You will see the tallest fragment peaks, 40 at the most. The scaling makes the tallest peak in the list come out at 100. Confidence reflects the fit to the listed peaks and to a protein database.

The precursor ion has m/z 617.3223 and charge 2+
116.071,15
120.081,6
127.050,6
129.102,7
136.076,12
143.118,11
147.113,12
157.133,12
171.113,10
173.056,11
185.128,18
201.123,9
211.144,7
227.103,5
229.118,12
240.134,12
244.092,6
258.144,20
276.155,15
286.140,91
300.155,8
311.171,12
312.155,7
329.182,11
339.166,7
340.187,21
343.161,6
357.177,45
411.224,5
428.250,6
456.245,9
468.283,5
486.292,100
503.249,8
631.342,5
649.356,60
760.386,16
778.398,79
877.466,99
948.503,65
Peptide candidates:
1) GDLAVEYPLEK, confident, 99%
Molecular formula: C56H88N12O19
Matched intensity: 91%
Bonds covered: 8 of 10
Taxon: Streptomyces albidoflavus
Order not fixed by the main ion series: G1-D2, P8-L9
Assignments: 129.102 y1-18, 136.076 Y immonium, 143.118 int(AV-28), 147.113 y1, 157.133 int(LA-28), 171.113 int(AV), 173.056 b2, 185.128 int(LA), 201.123 int(DL-28), 211.144 int(PL), 229.118 int(DL), 258.144 a3, 276.155 y2, 286.140 b3, 300.155 int(DLA), 329.182 a4, 339.166 b4-18, 340.187 int(PLE), 357.177 b4, 428.250 a5, 456.245 b5, 468.283 y4-18, 486.292 y4, 503.249 int(EYPL), 631.342 y5-18, 649.356 y5, 760.386 y6-18, 778.398 y6, 877.466 y7, 948.503 y8

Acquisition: The protease used was trypsin. The instrument in this experiment was Orbitrap Exploris 480; ions were fragmented by HCD.